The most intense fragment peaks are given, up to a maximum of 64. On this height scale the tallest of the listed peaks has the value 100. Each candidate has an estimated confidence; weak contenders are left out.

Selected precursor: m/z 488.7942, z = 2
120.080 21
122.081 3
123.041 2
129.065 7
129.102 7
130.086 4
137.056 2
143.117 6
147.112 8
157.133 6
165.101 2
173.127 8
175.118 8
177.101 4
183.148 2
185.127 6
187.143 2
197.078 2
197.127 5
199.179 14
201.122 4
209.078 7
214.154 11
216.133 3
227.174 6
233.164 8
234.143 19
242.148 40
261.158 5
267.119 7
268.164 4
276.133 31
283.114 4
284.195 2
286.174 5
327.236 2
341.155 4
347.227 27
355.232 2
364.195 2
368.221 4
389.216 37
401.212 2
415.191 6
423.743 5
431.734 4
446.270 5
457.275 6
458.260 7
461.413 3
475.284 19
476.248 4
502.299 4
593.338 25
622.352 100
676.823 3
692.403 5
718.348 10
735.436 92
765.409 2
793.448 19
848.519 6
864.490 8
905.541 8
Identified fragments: 147.112 y1 +K, 234.143 y2 +S, 347.227 y3 +I, 475.284 y4 +Q, 622.352 y5 +F, 735.436 y6 +I, 368.221 y6²⁺, 848.519 y7 +I, 905.541 y8 +G, 129.065 b2 +AG, 242.148 b3 +I, 355.232 b4 +I, 502.299 b5 +F, 129.102 y1-H2O, 130.086 y1-NH3, 216.133 y2-H2O, 457.275 y4-H2O, 458.260 y4-NH3, 214.154 a3, 327.236 a4, 173.127 int(IS-CO), 199.179 int(II-CO), 201.122 int(IS), 227.174 int(II), 233.164 int(IF-CO), 261.158 int(IF), 276.133 int(FQ), 284.195 int(GII), 389.216 int(IFQ), 476.248 int(FQIS), 120.080 immonium F
Putative peptide: AGIIFQISK (confidence 0.99)
Mods: none; Formula: C46H77N11O12; Calculated mass: 975.5753 Da; Error: -1.5 ppm; Explained intensity: 74%; Bond coverage: 8 of 8; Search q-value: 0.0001; Order taken from the database: none

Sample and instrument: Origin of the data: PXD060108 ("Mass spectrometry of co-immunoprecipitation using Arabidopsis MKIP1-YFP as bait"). The specimen is from Arabidopsis thaliana. Digestion protease: trypsin. Data were collected on Q Exactive. Fragments with a clear isotope pattern were recalculated as singly charged ions.